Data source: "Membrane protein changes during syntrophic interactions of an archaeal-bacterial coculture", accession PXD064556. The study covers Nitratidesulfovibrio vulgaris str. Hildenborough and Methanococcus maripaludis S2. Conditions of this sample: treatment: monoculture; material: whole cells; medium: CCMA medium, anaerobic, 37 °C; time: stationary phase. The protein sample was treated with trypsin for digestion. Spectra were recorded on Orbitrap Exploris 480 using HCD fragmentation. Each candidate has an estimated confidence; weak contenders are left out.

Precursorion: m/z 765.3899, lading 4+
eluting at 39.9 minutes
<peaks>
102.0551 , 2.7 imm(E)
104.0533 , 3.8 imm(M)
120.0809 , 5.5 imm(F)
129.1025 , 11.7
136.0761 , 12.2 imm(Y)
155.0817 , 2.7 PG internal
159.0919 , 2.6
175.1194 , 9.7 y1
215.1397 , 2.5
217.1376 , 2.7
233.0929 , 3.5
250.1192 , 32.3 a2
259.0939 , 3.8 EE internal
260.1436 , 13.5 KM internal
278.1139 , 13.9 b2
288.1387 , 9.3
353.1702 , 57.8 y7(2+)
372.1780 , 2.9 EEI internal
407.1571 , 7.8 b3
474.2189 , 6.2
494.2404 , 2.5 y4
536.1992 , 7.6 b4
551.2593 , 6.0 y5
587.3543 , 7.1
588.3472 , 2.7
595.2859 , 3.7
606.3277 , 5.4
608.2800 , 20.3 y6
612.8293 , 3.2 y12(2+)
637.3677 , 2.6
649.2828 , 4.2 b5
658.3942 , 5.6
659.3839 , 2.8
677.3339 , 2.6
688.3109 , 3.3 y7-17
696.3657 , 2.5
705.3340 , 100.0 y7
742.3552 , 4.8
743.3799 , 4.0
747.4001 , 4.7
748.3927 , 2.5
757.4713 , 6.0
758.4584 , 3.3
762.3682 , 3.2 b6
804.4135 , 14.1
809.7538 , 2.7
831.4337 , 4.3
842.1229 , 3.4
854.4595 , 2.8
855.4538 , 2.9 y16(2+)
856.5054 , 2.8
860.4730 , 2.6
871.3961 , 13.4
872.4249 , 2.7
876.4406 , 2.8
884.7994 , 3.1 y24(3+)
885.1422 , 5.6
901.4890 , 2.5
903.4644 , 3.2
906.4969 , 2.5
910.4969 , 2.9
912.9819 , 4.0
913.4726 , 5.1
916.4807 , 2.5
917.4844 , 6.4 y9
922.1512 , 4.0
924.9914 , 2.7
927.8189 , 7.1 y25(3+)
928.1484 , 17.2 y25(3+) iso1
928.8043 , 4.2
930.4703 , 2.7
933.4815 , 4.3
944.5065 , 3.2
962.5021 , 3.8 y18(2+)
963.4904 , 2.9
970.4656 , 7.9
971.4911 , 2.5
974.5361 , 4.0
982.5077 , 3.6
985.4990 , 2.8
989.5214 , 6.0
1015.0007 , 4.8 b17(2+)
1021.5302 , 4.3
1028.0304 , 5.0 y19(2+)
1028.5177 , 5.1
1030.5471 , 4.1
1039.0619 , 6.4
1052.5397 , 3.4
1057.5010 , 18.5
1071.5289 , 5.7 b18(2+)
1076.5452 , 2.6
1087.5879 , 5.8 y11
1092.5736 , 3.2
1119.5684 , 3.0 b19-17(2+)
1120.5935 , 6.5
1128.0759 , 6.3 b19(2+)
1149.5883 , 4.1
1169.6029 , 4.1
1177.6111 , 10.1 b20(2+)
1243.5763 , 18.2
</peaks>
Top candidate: NYEEILNKMVDDEKLHGILVPGGFGDR, probability 0.99
PTMs: none; Molecular formula: C135H212N36O43S; Monoisotopic mass: 3057.5230 Da; Intensity explained: 56%; Bonds covered: 18 of 26; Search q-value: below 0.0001; Neutral mass: 3057.530 Da